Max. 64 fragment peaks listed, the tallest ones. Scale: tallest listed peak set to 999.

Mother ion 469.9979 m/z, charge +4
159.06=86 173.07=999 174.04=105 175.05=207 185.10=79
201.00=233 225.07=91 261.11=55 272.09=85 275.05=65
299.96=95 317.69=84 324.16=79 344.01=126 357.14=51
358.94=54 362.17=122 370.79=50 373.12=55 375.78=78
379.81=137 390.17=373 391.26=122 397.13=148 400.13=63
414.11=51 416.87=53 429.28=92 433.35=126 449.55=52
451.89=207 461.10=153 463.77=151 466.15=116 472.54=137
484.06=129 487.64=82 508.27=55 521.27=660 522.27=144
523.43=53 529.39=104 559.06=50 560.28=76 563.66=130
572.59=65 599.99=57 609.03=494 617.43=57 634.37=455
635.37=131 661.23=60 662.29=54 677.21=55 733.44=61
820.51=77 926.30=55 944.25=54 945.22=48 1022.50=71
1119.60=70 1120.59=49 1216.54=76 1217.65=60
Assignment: SLVSHHPPSDSVLMSKR [near certain, 99%]
Mods: none
Calculated mass: 1875.9625 Da
Matched intensity: 65%
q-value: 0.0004
Stretches of unproven order: S1-L2, S4-H5, S9-D10, S15-K16
Fragment assignments: 173.07 [a(2)] | 175.05 [y(1)] | 201.00 [b(2)] | 261.11 [y(4)++] | 272.09 [a(3)] | 299.96 [b(3)] | 317.69 [y(5)++] | 373.12 [y(3)-NH3] | 379.81 [b(7)++] | 390.17 [y(3)] | 391.26 [y(3) 13C] | 451.89 [y(12)+++] | 521.27 [y(4)] | 522.27 [y(4) 13C] | 529.39 [b(10)++] | 560.28 [y(10)++] | 563.66 [b(11)-H2O++] | 609.03 [y(11)++] | 634.37 [y(5)] | 635.37 [y(5) 13C] | 661.23 [b(6)] | 677.21 [y(12)++] | 733.44 [y(6)] | 820.51 [y(7)] | 1022.50 [y(9)] | 1119.60 [y(10)] | 1120.59 [y(10) 13C] | 1216.54 [y(11)] | 1217.65 [y(11) 13C]

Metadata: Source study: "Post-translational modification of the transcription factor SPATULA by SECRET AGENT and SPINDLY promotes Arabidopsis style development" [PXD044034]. The sample analysed here came from Arabidopsis thaliana. Sample details: material: inflorescence. Proteins were digested with trypsin. Instrument: Orbitrap Fusion; fragmentation: HCD. Fragment m/z values are accurate only to about 0.5.